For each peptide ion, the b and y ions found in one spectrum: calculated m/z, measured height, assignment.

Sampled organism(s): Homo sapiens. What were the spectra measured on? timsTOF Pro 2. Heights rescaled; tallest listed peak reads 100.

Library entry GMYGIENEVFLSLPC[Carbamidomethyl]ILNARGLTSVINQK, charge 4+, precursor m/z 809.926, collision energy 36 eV
352.133;23 = b3+
389.214;31 = y3+
409.154;23 = b4+
502.298;20 = y4+
522.238;22 = b5+
601.367;17 = y5+
650.870;29 = y12++
651.281;18 = b6+
707.412;33 = y13++
763.954;32 = y14++
789.446;3 = y7+
843.970;24 = y15++
892.496;100 = y16++
894.366;25 = b8+
949.038;28 = y17++
992.554;30 = y18++
993.435;20 = b9+
1049.096;24 = y19++
1115.653;21 = y10+
1122.630;25 = y20++
1140.503;37 = b10+
1168.082;12 = b21++
1172.164;23 = y21++
1253.587;13 = b11+
1340.619;14 = b12+
1453.703;13 = b13+

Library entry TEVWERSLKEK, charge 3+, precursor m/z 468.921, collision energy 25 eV
231.098;72 = b2+
276.155;45 = y2+
330.166;31 = b3+
404.250;57 = y3+
445.259;65 = y7++
516.245;47 = b4+
538.298;63 = y8++
587.833;100 = y9++
604.366;44 = y5+
652.354;71 = y10++
760.468;36 = y6+
889.510;9 = y7+
1001.505;15 = b8+
1075.589;16 = y8+

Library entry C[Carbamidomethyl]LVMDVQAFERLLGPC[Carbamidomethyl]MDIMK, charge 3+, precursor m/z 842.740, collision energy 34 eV
373.190;44 = b3+
447.698;95 = y7++
675.321;54 = b11++
731.863;63 = b12++
731.864;60 = y12++
788.405;100 = b13++
894.388;40 = y7+
904.946;70 = y15++
951.410;28 = y8+
954.481;26 = y16++
1077.514;85 = y18++
1125.033;82 = b19++
1127.049;36 = y19++

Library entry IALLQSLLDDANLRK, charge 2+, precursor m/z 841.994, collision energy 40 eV
298.213;52 = b3+
303.214;100 = y2+
411.297;77 = b4+
530.341;59 = y4+
539.355;47 = b5+
601.378;96 = y5+
626.387;54 = b6+
716.405;78 = y6+
739.471;48 = b7+
831.432;59 = y7+
852.555;55 = b8+
944.516;91 = y8+
967.582;59 = b9+
1057.600;59 = y9+
1082.609;55 = b10+
1144.632;60 = y10+
1272.691;67 = y11+
1385.775;59 = y12+
1536.874;31 = b14+

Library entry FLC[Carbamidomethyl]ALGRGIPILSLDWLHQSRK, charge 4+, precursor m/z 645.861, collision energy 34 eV
390.246;31 = y3+
421.190;34 = b3+
518.305;92 = y4+
655.363;43 = y5+
796.949;100 = y13++
875.456;41 = b8+
954.527;79 = y7+
988.540;42 = b9+
988.563;43 = y17++
1069.554;73 = y8+
1269.670;71 = y10+

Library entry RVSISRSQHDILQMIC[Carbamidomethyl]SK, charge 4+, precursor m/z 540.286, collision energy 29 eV
234.145;30 = y2+
394.175;36 = y3+
457.762;24 = b8++
507.260;40 = y4+
526.291;40 = b9++
543.325;22 = b5+
554.280;8 = y9++
583.805;100 = b10++
638.300;29 = y5+
640.347;46 = b11++
696.889;34 = b12++
699.426;34 = b6+
730.355;32 = y12++
760.918;32 = b13++
766.359;66 = y6+
826.438;48 = b14++
879.443;47 = y7+
1006.512;10 = b17++
1107.554;14 = y9+
1459.703;3 = y12+

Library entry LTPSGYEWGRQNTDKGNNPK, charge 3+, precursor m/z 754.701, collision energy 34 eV
244.166;55 = y2+
399.224;61 = b4+
529.273;15 = y5+
657.368;50 = y6+
757.877;67 = y13++
822.398;58 = y14++
932.440;46 = y16++
934.430;53 = b8+
975.956;100 = y17++
987.485;48 = y9+
1024.483;81 = y18++

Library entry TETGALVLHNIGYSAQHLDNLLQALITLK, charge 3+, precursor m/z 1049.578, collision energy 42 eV
361.245;100 = y3+
573.288;43 = b6+
672.356;66 = b7+
746.448;30 = y13++
810.478;59 = y14++
896.952;32 = b17++
899.592;62 = y8+
922.499;52 = b9+
999.555;89 = y18++
1113.118;80 = y20++
1149.626;53 = b11+
1181.647;77 = y21++

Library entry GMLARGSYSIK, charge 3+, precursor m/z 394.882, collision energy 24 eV
260.197;21 = y2+
302.153;14 = b3+
441.246;50 = y8++
497.788;100 = y9++
510.292;19 = y4+
518.766;20 = b10++
563.308;25 = y10++
597.324;14 = y5+
654.346;10 = y6+
881.484;13 = y8+
923.440;9 = b9+